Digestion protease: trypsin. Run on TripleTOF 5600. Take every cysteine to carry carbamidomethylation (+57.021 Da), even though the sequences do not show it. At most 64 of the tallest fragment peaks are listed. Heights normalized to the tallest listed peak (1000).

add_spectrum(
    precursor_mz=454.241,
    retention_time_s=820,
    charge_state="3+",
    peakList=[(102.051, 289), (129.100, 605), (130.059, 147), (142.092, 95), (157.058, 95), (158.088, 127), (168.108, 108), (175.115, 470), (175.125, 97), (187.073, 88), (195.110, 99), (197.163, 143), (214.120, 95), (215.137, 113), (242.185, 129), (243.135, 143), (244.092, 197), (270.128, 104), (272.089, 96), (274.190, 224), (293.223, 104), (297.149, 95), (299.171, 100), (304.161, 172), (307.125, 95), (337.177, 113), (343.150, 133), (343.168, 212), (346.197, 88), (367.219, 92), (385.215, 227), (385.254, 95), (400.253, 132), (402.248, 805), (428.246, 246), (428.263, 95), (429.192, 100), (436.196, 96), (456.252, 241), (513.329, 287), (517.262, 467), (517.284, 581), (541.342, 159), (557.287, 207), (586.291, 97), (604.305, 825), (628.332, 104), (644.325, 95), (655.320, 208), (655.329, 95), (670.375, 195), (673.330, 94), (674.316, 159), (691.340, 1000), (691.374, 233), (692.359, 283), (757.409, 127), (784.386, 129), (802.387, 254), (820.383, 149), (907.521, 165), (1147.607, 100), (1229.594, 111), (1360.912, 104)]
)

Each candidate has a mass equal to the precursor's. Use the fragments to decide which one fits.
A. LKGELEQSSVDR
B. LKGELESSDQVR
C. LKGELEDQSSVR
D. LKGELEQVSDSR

The answer is B, LKGELESSDQVR. The b and y ion matches total 7 for A, 10 for B, 7 for C and 6 for D.

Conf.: very high, 99%
Identified fragments: 274.19 = y2, 402.25 = y3, 604.31 = y5, 691.34 = y6, 820.38 = y7, 242.19 = b2, 428.25 = b4, 541.34 = b5, 670.38 = b6, 757.41 = b7, 385.22 = y3-NH3, 586.29 = y5-H2O, 673.33 = y6-H2O, 674.32 = y6-NH3, 1229.59 = y11-H2O